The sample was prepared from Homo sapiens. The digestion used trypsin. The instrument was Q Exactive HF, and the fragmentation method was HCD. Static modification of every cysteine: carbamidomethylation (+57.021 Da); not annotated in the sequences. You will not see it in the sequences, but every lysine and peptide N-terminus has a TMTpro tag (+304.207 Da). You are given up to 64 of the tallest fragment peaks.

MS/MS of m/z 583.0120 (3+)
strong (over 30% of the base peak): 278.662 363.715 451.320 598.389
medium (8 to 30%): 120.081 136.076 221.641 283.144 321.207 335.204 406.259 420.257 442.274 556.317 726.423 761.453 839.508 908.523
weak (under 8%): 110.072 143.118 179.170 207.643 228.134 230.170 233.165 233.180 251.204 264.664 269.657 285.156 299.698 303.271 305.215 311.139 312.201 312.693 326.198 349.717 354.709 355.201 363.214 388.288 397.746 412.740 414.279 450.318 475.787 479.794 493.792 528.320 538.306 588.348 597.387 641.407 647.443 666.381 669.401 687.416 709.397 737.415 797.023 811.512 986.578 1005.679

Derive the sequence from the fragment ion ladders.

The precursor has m/z 583.0120 and charge 3+, which gives a neutral mass of 1746.014 Da.

y-ion ladder, read starting at the C-terminus, from H2O plus a proton (19.018):
y1 451.320: +432.302 = K(+304.21)
y2 598.389: +147.069 = F
y3 761.453: +163.064 = Y
y4 908.523: +147.070 = F
Delta mass, final y ion to intact peptide (MH+): 838.50 = an unread stretch

b series, read from the N-terminus, starting from a proton (1.007):
b1 442.274: +441.267 = H with the terminal +304.21
b2 556.317: +114.043 = N
b3 669.401: +113.084 = L/I
b4 726.423: +57.022 = G
b5 839.508: +113.085 = L/I
b6 986.578: +147.070 = F
MH+ less water exceeds the last b ion by 742.43, corresponding to an unread stretch

For the matched peptide, HNLGIFYFK, the calculated mass is 1746.011 Da. Note that the steps do not separate L from I.

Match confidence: 99%
What each peak is:
451.32  y1
598.39  y2
299.70  y2++
761.45  y3
908.52  y4
442.27  b1
221.64  b1++
556.32  b2
278.66  b2++
669.40  b3
335.20  b3++
726.42  b4
363.72  b4++
839.51  b5
420.26  b5++
986.58  b6
493.79  b6++
538.31  b2-H2O
269.66  b2-H2O++
326.20  b3-H2O++
709.40  b4-NH3
354.71  b4-H2O++
355.20  b4-NH3++
414.28  a1
528.32  a2
641.41  a3
811.51  a5
228.13  int NL
283.14  int FY-CO
285.16  int NLG
311.14  int FY
110.07  imm H
120.08  imm F
136.08  imm Y
305.22  tag ion